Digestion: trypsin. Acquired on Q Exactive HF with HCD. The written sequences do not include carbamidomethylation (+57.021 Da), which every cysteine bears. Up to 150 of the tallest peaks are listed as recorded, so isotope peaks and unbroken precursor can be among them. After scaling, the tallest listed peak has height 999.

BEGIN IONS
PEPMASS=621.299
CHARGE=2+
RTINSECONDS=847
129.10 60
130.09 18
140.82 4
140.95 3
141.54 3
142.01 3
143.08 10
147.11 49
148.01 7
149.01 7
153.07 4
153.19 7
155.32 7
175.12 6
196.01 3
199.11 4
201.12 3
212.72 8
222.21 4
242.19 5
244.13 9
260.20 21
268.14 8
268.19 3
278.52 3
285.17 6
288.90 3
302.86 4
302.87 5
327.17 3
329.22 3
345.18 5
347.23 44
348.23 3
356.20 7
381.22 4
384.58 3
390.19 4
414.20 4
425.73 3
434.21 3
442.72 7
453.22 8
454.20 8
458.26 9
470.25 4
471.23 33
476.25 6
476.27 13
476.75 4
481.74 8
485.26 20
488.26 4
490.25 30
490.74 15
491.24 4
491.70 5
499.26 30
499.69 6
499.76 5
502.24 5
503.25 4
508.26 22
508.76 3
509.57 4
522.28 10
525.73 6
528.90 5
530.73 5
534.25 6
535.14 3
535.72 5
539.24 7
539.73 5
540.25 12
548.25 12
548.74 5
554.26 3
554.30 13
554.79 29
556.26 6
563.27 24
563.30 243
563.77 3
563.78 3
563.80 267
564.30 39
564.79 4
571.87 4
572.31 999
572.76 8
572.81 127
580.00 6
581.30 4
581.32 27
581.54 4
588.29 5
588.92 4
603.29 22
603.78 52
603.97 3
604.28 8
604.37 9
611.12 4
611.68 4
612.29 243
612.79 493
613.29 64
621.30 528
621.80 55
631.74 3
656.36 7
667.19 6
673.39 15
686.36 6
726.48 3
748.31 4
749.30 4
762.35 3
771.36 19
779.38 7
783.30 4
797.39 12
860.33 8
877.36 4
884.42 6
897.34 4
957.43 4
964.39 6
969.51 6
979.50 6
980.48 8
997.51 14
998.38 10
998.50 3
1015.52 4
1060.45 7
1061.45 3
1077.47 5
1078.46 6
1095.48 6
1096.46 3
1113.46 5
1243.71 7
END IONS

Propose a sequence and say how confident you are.
QRADS(ph)KESLK
Match confidence: 99%

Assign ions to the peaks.
147.11 y1
260.20 y2
347.23 y3
476.27 y4
604.37 y5
771.36 y6
957.43 y8
285.17 b2
356.20 b3
471.23 b4
491.70 b8++
1095.48 b9
548.25 b9++
129.10 y1-H2O
130.09 y1-NH3
242.19 y2-H2O
329.22 y3-H2O
458.26 y4-H2O
673.39 y6-H3PO4
268.14 b2-NH3
453.22 b4-H2O
454.20 b4-NH3
540.25 b5-H3PO4
748.31 b6-H2O
749.30 b6-NH3
797.39 b7-H3PO4
877.36 b7-H2O
884.42 b8-H3PO4
964.39 b8-H2O
442.72 b8-H3PO4++
997.51 b9-H3PO4
1077.47 b9-H2O
1078.46 b9-NH3
499.26 b9-H3PO4++
539.24 b9-H2O++
539.73 b9-NH3++
572.31 precursor-H3PO4++
612.29 precursor-H2O++
612.79 precursor-NH3++
621.30 precursor++
201.12 int(SL)
327.17 int(KES-H2O)
345.18 int(KES)
348.23 y3 iso1
499.76 b9-H3PO4++ iso1
572.81 precursor-H3PO4++ iso1
613.29 precursor-NH3++ iso1
621.80 precursor++ iso1

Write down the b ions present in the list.
b2, b3, b4, b8 and b9.

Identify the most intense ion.
The m/z 572.31 peak is precursor-H3PO4++, meaning the whole peptide after loss of phosphoric acid.

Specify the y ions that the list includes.
y1, y2, y3, y4, y5, y6 and y8.

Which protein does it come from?
Microtubule-associated protein 1A (MAP1A, P78559), residues 315 to 324.